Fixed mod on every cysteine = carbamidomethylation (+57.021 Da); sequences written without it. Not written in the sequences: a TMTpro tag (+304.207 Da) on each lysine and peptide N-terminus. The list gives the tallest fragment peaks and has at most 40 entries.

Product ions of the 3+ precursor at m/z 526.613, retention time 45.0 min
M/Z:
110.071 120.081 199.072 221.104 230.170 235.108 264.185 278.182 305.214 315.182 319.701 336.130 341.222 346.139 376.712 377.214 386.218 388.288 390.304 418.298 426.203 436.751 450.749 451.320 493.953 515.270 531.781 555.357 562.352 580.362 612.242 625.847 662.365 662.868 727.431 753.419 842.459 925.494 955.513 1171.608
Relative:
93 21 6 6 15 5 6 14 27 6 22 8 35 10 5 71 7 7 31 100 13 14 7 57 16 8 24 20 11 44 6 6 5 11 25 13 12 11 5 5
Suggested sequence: IHT[Phospho]DFEK, probability 99%
Modified residues: phosphorylation on T3 | Intensity explained: 79% | Bonds covered: 6 of 6 | From protein: Obg-like ATPase 1 (OLA1, Q9NTK5) | Observed mass: 1576.817 Da | Order not fixed by the main ion series: none
Fragment assignments:
imm(H): 110.07
imm(F): 120.08
b2++: 278.18
cleaved tag: 305.21
b3-H3PO4++: 319.70
b4-H3PO4++: 377.21
a1: 390.30
b1: 418.30
b4++: 426.20
b5-H3PO4++: 450.75
y1: 451.32
prec-H3PO4+++: 493.95
b6-H3PO4++: 515.27
y6-H3PO4++: 531.78
b2: 555.36
y2-H2O: 562.35
y2: 580.36
y3: 727.43
b4-H3PO4: 753.42
y4: 842.46
y5-H3PO4: 925.49

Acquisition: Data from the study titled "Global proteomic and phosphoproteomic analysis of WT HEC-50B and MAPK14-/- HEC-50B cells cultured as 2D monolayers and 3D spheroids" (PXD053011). The biological source of the sample is Homo sapiens. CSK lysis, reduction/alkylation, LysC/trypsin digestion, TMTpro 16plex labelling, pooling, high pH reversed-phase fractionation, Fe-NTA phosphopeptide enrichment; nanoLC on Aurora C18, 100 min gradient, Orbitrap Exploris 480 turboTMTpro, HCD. Experimental condition: strain: HEC-50B; material: cells; time: 12 days culture; extract: phosphopeptides (Fe-NTA enrichment); mixed conditions: wild type and MAPK14 knockout, 2D monolayer and 3D spheroid; fraction: 4. Protease for the digest: trypsin. MS/MS on Orbitrap Exploris 480, fragmentation by HCD.